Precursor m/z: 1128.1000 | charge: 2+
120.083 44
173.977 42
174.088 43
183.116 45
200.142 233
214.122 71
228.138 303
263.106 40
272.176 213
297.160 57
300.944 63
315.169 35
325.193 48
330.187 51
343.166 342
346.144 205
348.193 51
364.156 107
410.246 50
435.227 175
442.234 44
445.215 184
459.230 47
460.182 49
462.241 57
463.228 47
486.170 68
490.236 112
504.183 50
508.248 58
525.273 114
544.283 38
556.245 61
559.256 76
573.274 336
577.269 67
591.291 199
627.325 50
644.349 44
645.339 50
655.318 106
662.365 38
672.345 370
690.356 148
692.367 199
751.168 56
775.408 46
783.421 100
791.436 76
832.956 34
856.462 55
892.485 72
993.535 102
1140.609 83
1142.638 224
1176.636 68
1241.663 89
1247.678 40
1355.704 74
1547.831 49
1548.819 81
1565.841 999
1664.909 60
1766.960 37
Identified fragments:
immonium F 120.083
a2 200.142
b2 228.138
int(DF) 263.106
a3 315.169
int(PLN) 325.193
b3 343.166
int(DFT-18) 346.144
y4 348.193
int(DFT) 364.156
y5 435.227
a4 462.241
int(DFTV) 463.228
b4 490.236
b5-18 573.274
b5 591.291
a6 662.365
b6-18 672.345
b6 690.356
y8 692.367
y16^2 783.421
y9 791.436
y17^2 832.956
y10 892.485
y11 993.535
y12 1140.609
y13 1241.663
y14 1355.704
y16-18 1547.831
y16-17 1548.819
y16 1565.841
y17 1664.909
Candidate: NIDFTVPLNTFTTVTGVSGSGK, probability 99%
Modifications: none
Formula: C100H159N25O34
Calculated monoisotopic mass: 2254.1481 Da
Error: +16.5 ppm
Bond coverage: 14 of 21
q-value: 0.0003
Organism: Brochothrix thermosphacta
Neutral mass: 2254.185 Da

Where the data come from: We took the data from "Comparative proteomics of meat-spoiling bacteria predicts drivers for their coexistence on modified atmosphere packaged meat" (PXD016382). Recorded for this sample: material: bacterial cells; medium: meat simulation medium; time: exponential growth phase. Proteolytic enzyme: trypsin. The spectra come from Q Exactive HF-X, and fragmentation was by HCD.